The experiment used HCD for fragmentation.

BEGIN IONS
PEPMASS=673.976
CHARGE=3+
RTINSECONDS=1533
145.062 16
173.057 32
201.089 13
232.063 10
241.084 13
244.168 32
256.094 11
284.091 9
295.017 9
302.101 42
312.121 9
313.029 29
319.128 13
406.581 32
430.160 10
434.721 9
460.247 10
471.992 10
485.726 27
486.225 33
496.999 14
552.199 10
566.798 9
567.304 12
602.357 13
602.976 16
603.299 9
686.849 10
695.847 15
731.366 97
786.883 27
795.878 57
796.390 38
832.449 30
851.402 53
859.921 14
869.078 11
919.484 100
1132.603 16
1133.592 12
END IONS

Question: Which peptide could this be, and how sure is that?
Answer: DGEQEAEEGGVSTETEKPK
Estimated probability: 99%

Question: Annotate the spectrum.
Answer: 244.168 [y2+]; 602.357 [y5+]; 832.449 [y7+]; 919.484 [y8+]; 460.247 [y8++]; 1132.603 [y11+]; 566.798 [y11++]; 695.847 [y13++]; 731.366 [y14++]; 795.878 [y15++]; 859.921 [y16++]; 173.057 [b2+]; 302.101 [b3+]; 430.160 [b4+]; 686.849 [y13-H2O++]; 786.883 [y15-H2O++]; 851.402 [y16-NH3++]; 284.091 [b3-H2O+]; 145.062 [a2+]; 201.089 [EA internal]; 567.304 [y11++ isotope]

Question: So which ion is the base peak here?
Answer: Ion: y8+. m/z: 919.484. Corresponds to the last 8 residues (STETEKPK), charge 1+.